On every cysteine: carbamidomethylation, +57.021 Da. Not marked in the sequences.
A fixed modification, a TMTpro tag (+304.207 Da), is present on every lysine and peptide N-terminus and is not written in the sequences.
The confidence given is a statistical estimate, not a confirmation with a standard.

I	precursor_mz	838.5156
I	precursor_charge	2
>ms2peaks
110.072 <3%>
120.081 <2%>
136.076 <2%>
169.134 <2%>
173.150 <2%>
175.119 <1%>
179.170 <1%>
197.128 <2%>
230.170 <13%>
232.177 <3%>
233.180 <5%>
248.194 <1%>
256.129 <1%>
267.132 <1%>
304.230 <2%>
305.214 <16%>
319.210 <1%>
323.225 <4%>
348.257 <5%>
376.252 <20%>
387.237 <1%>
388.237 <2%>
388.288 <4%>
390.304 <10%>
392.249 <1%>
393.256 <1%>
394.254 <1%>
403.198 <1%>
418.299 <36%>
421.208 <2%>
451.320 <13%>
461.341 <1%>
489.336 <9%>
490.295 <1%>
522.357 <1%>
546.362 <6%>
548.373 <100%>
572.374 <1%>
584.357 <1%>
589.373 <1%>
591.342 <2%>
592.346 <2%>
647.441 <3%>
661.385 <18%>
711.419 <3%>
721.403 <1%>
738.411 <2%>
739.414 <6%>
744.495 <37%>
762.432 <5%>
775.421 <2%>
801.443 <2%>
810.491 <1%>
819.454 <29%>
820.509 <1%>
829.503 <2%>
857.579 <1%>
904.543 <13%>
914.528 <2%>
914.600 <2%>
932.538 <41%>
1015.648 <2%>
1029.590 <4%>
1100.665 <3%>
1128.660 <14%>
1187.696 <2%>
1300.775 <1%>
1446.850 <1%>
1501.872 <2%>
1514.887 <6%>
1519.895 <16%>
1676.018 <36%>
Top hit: ALGDTGIPVPK, 0.99
Calculated monoisotopic mass: 1675.0166 Da; Bond coverage: 10 of 10; Source protein: Acyl-CoA dehydrogenase family member 10 (ACAD10, A0A9F3W271); Location: 359-369; Protein's organism: Python bivittatus; Residues whose order the peaks leave open: none
Matched peaks:
548.373 y2
932.538 b7
744.495 y4
1676.018 p
819.454 b6
376.252 b1
661.385 b4
305.214 cleaved tag
1128.660 b9
904.543 a7
451.320 y1
489.336 b2
546.362 b3
348.257 a1
762.432 b5
1029.590 b8
1100.665 a9
647.441 y3
1015.648 y7
914.528 b7-H2O
914.600 y6
169.134 internal-PV-CO
829.503 p-H2O^2
801.443 b6-H2O
197.128 internal-PV
1187.696 y9
857.579 y5
1300.775 y10
461.341 a2

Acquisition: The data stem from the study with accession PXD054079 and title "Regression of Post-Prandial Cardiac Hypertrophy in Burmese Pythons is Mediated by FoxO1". The sample was prepared from Python bivittatus. For digestion, trypsin was used. The mass spectrometer used for acquisition was Q Exactive HF-X. The software merged each recognised isotope cluster into one peak at charge 1.